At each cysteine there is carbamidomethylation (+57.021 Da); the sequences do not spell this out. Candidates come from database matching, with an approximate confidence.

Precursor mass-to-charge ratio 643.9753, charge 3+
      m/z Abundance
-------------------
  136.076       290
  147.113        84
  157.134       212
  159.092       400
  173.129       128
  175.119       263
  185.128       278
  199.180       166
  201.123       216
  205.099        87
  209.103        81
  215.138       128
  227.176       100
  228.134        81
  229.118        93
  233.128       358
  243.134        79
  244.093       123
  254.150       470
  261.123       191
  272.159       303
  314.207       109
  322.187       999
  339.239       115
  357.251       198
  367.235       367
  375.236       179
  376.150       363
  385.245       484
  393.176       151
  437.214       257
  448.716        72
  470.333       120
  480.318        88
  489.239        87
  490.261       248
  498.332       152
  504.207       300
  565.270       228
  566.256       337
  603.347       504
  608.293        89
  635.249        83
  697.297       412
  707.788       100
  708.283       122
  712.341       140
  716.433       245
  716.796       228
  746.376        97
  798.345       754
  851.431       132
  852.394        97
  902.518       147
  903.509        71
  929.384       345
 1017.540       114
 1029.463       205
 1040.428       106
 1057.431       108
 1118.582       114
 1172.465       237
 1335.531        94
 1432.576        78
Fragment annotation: y1 +R 175.119; y2 +F 322.187; y3 +D 437.214; y4 +E 566.256; y5 +M 697.297; y6 +T 798.345; y7 +M 929.384; y9 +DQ 1172.465; y10 +Y 1335.531; y11 +P 1432.576; y11^2 716.796; b2 +IA 185.128; b3 +S 272.159; b4 +L 385.245; b5 +I 498.332; y11-18^2 707.788; y11-17^2 708.283; b3-18 254.150; b4-18 367.235; b5-18 480.318; a2 157.134; a4 357.251; a5 470.333; SL-28 internal 173.129; LI-28 internal 199.180; SL internal 201.123; LI internal 227.176; PY-28 internal 233.128; DQ internal 244.093; PY internal 261.123; SLI internal 314.207; PYD internal 376.150; PYDQ internal 504.207; PYDQM internal 635.249; Y immonium 136.076
Sequences that fit:
- IASLIPYDQMTMEDFR - 0.99
Molecular formula: C85H132N20O27S2 | Mass error: +1.5 ppm | Backbone bonds with an ion: 13 of 15 | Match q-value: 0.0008 | Source protein: ATP synthase subunit d, mitochondrial (PSYICH_LOCUS6147, A0A9P0CL57) | Order taken from the database: I1-A2, D8-Q9

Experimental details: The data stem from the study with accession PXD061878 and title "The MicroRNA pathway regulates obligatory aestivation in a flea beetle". Origin (species): Psylliodes chrysocephalus. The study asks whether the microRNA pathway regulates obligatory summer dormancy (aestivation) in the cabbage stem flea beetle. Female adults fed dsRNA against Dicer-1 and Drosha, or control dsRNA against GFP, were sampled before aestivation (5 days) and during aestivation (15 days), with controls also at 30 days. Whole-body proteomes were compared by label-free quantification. Sample conditions: material: whole body, adult females (pool of 4). The protease used was trypsin. Fragmentation was carried out by HCD, with Q Exactive as the instrument.